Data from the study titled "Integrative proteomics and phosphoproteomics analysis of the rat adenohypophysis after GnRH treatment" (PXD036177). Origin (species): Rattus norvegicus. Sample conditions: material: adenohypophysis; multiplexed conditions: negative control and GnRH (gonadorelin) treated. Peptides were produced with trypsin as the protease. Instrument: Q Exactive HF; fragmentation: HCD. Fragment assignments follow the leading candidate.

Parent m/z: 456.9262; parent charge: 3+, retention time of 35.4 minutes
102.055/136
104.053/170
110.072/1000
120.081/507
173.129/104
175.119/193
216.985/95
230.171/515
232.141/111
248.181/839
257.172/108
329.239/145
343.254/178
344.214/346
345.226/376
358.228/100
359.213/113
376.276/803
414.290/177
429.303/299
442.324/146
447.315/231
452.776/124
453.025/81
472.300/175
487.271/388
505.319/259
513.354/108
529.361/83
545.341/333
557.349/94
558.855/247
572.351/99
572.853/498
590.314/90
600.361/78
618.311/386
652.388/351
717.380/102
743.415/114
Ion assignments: 376.276 [y1]; 505.319 [y2]; 652.388 [y3]; 359.213 [b1]; 487.271 [b2]; 618.311 [b3]; 717.380 [b4]; 590.314 [a3]; 102.055 [immonium E]; 104.053 [immonium M]; 120.081 [immonium F]; 230.171 [tag ion]
Top candidate: [+229.1629]-EQMVFEK[+229.1629], confident
Modifications: a TMT 6/10/11-plex tag on the N-terminus and a TMT 6/10/11-plex tag on K7
Calculated mass: 1367.7525 Da
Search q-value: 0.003
Species: Rattus norvegicus
Stretches of unproven order: none